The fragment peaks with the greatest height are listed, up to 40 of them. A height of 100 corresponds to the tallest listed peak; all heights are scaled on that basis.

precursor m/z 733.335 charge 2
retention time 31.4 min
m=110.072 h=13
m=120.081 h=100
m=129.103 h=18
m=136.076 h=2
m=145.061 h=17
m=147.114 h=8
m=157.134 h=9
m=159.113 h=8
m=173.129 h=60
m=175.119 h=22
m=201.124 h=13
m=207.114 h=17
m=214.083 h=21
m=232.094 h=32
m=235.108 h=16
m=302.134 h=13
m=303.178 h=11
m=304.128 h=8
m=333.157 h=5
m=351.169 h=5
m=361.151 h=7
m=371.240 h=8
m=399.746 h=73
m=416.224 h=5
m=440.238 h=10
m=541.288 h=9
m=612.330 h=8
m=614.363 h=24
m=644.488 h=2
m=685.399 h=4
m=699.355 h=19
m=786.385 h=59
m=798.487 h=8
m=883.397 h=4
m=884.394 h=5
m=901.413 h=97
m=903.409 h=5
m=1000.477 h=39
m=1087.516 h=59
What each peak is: 175.119 = y1 +R | 303.178 = y2 +Q | 440.238 = y3 +H | 541.288 = y4 +T | 612.330 = y5 +A | 699.355 = y6 +S | 786.385 = y7 +S | 901.413 = y8 +D | 1000.477 = y9 +V | 1087.516 = y10 +S | 145.061 = b2 +SG | 232.094 = b3 +S | 883.397 = y8-H2O | 884.394 = y8-NH3 | 214.083 = b3-H2O | 361.151 = b4-H2O | 207.114 = int(SF-CO) | 235.108 = int(SF) | 302.134 = int(SVD) | 110.072 = Imm-H | 120.081 = Imm-F
Candidate peptides:
  SGSFSVDSSATHQR (0.99)
Modifications: none; Molecular formula: C59H92N20O24; Monoisotopic mass: 1464.6593 Da; Bonds covered: 12 of 13; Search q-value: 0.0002; Neutral mass: 1464.655 Da; Residues the ladder does not order: S1-G2

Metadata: The sample was prepared from Arabidopsis thaliana. Sample conditions: strain: Col-0; material: roots; treatment: naphthyl acetic acid; dose: 5 µM; time: 3 days after treatment (17 days growth); medium: 0.3x Murashige and Skoog, 1% sucrose, liquid; extract: anti-GFP co-immunoprecipitation of crosslinked microsomes. The sample was digested using trypsin. What were the spectra measured on? Q Exactive.